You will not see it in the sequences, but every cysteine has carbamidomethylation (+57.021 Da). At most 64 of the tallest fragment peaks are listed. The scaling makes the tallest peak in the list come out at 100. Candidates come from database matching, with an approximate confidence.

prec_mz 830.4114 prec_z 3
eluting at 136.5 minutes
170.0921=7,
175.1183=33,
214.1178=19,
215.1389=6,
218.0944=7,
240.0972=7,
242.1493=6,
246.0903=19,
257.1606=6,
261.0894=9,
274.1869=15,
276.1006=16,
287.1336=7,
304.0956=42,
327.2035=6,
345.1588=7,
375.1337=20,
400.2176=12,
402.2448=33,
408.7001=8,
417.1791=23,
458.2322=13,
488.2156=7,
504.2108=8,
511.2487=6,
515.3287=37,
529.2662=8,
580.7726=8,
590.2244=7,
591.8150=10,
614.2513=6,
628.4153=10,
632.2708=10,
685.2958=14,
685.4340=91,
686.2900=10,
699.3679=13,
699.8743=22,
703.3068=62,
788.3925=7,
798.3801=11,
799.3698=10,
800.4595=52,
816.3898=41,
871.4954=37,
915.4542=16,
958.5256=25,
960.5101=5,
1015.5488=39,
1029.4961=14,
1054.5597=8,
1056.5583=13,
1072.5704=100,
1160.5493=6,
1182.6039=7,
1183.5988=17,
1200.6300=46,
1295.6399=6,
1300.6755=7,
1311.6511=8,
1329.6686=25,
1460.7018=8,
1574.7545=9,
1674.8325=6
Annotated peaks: none made
Call: unidentified
Precursor neutral mass: 2488.212 Da

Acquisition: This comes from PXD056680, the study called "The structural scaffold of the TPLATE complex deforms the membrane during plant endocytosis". The sample derives from Arabidopsis thaliana. Proteins were cut into peptides with trypsin.